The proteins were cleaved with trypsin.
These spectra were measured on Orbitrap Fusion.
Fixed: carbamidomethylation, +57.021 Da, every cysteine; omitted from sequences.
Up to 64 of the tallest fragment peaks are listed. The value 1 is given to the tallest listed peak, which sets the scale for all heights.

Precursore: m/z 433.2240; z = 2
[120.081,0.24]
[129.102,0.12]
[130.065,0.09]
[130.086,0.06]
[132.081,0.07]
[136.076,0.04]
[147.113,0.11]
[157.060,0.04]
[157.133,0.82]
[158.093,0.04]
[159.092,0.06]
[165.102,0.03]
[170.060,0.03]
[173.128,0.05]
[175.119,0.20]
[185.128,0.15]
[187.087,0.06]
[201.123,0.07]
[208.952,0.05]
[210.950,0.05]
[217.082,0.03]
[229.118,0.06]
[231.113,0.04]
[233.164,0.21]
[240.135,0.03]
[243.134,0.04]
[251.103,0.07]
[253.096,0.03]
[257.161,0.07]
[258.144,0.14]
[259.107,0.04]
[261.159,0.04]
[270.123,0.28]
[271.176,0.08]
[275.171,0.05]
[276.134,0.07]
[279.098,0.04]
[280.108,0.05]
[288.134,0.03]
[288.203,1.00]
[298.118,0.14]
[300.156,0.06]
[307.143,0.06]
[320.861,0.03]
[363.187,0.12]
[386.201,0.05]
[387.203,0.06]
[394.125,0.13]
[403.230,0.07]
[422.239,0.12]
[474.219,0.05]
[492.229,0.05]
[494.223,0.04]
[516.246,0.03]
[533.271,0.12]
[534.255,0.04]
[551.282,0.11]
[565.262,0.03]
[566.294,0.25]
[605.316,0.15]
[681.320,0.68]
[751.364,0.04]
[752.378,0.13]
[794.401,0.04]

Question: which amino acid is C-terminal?
Arginine [R].

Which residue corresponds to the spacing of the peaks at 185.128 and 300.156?
The interval measures 115.028 and matches aspartate (D), residue mass 115.027.

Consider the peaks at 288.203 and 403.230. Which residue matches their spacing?
Peak-to-peak difference 115.027; matches aspartate (D), residue mass 115.027.

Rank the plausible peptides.
ALDYDLR, probability 0.99

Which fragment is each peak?
288.20 (y2); 157.13 (a2); 681.32 (y5); 566.29 (y4); 175.12 (y1); 185.13 (b2); 394.13 (internal DYD); 271.18 (y2-NH3); 403.23 (y3); 201.12 (internal LD-CO); 251.10 (internal DY-CO); 229.12 (internal LD); 300.16 (b3); 386.20 (y3-NH3); 136.08 (immonium Y); 279.10 (internal DY); 794.40 (y6); 158.09 (y1-NH3)

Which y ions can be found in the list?
y1, y2, y3, y4, y5 and y6.